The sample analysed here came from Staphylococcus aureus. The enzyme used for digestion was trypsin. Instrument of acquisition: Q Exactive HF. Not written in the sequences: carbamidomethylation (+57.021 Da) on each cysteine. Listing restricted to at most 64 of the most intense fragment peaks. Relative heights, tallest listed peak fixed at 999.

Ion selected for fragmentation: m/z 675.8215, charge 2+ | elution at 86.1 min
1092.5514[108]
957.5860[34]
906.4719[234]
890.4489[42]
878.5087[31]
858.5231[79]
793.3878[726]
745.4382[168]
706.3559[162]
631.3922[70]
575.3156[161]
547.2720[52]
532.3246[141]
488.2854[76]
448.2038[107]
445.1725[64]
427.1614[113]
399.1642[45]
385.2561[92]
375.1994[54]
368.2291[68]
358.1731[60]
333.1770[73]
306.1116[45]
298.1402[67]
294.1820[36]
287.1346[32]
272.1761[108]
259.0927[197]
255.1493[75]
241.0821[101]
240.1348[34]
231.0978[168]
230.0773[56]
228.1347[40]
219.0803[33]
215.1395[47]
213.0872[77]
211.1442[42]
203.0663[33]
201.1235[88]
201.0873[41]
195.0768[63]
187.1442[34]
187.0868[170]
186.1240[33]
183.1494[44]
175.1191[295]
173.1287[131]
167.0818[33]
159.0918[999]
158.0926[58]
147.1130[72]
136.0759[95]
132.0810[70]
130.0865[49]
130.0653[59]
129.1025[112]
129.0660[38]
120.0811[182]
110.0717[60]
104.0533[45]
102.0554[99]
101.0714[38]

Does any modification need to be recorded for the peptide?
None.

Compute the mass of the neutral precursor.
Mass (neutral) 1349.628 Da, computed as (m/z − 1.00728) × 2.

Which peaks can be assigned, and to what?
175.1191 is y1, 375.1994 is y3, 488.2854 is y4, 575.3156 is y5, 706.3559 is y6, 793.3878 is y7, 906.4719 is y8, 1092.5514 is y9, 259.0927 is b2, 445.1725 is b3, 158.0926 is y1-NH3, 287.1346 is y2-NH3, 358.1731 is y3-NH3, 241.0821 is b2-H2O, 427.1614 is b3-H2O, 102.0554 is a1, 231.0978 is a2, 173.1287 is internal LS-CO, 201.0873 is internal AE, 201.1235 is internal LS, 219.0803 is internal SM, 306.1116 is internal SMS, 104.0533 is M immonium, 159.0918 is W immonium

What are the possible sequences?
1. EEWLSMSLAER [0.99]

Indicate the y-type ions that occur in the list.
y1, y3, y4, y5, y6, y7, y8 and y9.

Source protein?
DUF1413 domain-containing protein (TMSFP482_23460, A0A5S9C540), residues 30 to 40; it is shared, with other genes numbering 4.